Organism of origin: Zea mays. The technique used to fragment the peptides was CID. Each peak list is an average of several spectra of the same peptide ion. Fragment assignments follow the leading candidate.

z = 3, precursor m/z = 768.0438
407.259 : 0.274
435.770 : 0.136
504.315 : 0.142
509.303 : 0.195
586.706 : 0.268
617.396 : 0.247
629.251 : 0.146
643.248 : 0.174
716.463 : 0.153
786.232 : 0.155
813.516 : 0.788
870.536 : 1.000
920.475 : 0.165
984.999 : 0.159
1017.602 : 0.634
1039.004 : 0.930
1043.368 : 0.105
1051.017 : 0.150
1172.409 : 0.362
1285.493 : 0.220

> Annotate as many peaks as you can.
504.315 = y4 | 617.396 = y5 | 716.463 = y6 | 813.516 = y7 | 407.259 = y7^2 | 870.536 = y8 | 435.770 = y8^2 | 1017.602 = y9 | 509.303 = y9^2 | 920.475 = y15^2 | 984.999 = y16^2 | 786.232 = b6 | 1043.368 = b8 | 1172.409 = b9 | 586.706 = b9^2 | 1285.493 = b10 | 643.248 = b10^2

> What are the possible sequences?
1) SDMEC[Carbamidomethyl]YKEEIFGPVLLLMK | secure, 99%

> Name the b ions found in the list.
b6, b8, b9 and b10.

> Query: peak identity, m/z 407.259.
The ion at m/z 407.259 is y7^2, corresponding to the last 7 residues (PVLLLMK), charge 2+.

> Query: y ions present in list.
y4, y5, y6, y7, y8, y9, y15 and y16.

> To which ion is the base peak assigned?
m/z 870.536 = y8; the last 8 residues (GPVLLLMK), charge 1+.